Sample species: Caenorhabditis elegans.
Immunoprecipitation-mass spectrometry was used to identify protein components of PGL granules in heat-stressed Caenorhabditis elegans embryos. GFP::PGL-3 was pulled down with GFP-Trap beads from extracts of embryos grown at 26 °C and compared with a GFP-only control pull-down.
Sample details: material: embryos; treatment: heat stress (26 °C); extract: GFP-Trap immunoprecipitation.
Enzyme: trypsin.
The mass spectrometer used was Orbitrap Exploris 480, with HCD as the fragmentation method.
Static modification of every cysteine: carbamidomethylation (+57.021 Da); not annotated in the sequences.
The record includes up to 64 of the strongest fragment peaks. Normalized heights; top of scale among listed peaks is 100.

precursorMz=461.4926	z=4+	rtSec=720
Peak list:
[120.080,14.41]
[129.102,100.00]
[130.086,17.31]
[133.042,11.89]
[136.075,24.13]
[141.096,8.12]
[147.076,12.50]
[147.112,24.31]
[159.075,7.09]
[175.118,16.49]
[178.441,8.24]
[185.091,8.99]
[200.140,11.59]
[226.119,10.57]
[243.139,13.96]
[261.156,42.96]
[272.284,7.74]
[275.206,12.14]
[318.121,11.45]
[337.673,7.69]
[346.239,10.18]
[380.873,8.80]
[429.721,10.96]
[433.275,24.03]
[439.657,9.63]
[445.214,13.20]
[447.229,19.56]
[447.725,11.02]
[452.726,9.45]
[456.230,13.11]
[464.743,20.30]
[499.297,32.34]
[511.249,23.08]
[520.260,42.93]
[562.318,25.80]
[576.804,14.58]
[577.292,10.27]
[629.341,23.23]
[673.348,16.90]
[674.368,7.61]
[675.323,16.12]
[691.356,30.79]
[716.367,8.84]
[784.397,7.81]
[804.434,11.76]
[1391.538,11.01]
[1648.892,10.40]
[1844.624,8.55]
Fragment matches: y1-18 at 129.102; y1-17 at 130.086; y1 at 147.112; int SA at 159.075; int AK at 200.140; b2-17 at 226.119; b4^2 at 243.139; y2 at 275.206; y6-17^2 at 337.673; y3 at 346.239; y4 at 433.275; b8-18^2 at 447.229; b8^2 at 456.230; b9-18^2 at 511.249; b9^2 at 520.260; y5 at 562.318; b10^2 at 576.804; y6-18 at 673.348; y6 at 691.356; y7 at 804.434
Candidate: NKLEHSTTQIEESAKK
Match confidence: very high, 99%
Other contenders: n/a
PTMs: none
Monoisotopic mass: 1841.9483 Da
Backbone bonds with an ion: 9 of 15
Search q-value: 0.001
Protein's organism: Caenorhabditis elegans
Observed mass: 1841.941 Da
Order taken from the database: N1-E4, H5-T8